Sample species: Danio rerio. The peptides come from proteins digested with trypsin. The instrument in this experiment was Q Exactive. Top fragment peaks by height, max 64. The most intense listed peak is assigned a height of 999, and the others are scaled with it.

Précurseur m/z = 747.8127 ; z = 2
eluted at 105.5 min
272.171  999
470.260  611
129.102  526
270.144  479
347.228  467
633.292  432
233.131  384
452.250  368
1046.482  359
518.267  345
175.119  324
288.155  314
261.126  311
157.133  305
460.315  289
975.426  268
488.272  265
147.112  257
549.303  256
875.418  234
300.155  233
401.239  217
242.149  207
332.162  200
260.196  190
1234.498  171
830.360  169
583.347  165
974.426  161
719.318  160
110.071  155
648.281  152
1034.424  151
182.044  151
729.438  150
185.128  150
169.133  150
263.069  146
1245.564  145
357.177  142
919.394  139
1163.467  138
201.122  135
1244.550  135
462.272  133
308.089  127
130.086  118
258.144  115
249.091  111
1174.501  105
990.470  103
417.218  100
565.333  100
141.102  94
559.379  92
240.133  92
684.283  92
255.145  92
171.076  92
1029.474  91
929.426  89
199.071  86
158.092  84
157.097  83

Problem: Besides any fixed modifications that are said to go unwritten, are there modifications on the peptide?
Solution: Yes, the peptide has oxidation on M1.

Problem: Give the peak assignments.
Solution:
y1-H2O+ 129.102
y1-NH3+ 130.086
y1+ 147.112
a2+ 233.131
y2-H2O+ 258.144
b2+ 261.126
b3+ 332.162
y6+ 648.281
y7+ 719.318
y9+ 919.394
y10+ 1034.424
y11+ 1163.467
y12+ 1234.498

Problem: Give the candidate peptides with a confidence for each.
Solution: M[Oxidation]LAEDAEAGAEDEK
Confidence: highly likely, 90%